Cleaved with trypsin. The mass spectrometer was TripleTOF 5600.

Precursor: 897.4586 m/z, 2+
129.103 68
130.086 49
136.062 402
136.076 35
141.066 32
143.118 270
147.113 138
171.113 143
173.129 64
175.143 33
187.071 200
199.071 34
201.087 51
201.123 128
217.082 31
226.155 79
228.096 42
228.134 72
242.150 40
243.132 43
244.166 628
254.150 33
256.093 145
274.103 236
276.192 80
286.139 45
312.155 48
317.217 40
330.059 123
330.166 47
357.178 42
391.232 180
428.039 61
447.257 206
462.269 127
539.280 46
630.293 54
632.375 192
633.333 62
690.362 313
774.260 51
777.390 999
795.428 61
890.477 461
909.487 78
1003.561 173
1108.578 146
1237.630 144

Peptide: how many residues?
17 residues long.

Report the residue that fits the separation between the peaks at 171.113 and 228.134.
Observed difference: 57.021. Matching residue: glycine (G). Residue mass: 57.021.

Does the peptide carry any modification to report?
No, there is none to report.

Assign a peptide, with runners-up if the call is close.
1. AVGESLEAQNYGIAFPK | very strong

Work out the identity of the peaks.
- y1, 147.113
- y2, 244.166
- y3, 391.232
- y4, 462.269
- y6, 632.375
- y7, 795.428
- y8, 909.487
- y10, 1108.578
- y11, 1237.630
- b2, 171.113
- b3, 228.134
- b4, 357.178
- y1-H2O, 129.103
- y1-NH3, 130.086
- y2-H2O, 226.155
- b6-H2O, 539.280
- a2, 143.118
- internal-GIA, 242.150
- internal-GES-H2O, 256.093
- internal-GES, 274.103
- internal-VGE, 286.139
- internal-ESL-H2O, 312.155
- internal-ESL, 330.166
- Imm-Y, 136.076

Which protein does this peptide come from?
Glutamine ABC transporter substrate-binding protein GlnH (DM078_24250, A0AB73VWS4), residues 197 to 213 (not unique: other genes encoding it, 2).